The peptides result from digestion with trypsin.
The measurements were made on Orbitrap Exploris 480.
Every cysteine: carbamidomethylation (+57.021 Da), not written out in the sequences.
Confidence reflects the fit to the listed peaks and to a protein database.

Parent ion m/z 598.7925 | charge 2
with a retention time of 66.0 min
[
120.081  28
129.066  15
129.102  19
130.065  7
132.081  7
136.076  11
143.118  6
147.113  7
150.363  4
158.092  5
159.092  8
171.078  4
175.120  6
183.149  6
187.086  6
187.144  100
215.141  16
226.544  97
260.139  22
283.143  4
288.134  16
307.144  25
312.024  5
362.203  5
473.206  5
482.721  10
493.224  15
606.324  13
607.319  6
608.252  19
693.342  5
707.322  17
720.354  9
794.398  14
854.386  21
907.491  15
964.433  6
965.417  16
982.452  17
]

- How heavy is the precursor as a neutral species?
  Multiplying (m/z − 1.00728) by 2 gives a neutral mass of 1195.570 Da.

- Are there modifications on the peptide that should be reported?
  No reportable modification.

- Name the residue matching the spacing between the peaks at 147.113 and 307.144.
  Taking the difference yields 160.031, in agreement with cysteine (C) with carbamidomethylation, residue mass 160.031.

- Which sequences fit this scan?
  TIQFVDWCK [secure, 99%]

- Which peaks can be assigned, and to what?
  y1 (147.113) | y2 (307.144) | y3 (493.224) | y4 (608.252) | y5 (707.322) | y6 (854.386) | y7 (982.452) | b2 (215.141) | y1-H2O (129.102) | y7-H2O (964.433) | y7-NH3 (965.417) | y7-H2O++ (482.721) | a2 (187.144) | imm(F) (120.081) | imm(W) (159.092)

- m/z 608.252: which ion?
  Identity of m/z 608.252: y4 - the last 4 residues (DWCK), charge 1+.

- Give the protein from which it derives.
  Tubulin alpha chain (DAEQUDRAFT_808996, A0A165SVC6, Daedalea quercina), residues 338 to 346; number of other genes with the same peptide: 1.

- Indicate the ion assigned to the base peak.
  That peak, m/z 187.144, is a2: the first 2 residues (TI), charge 1+, minus CO.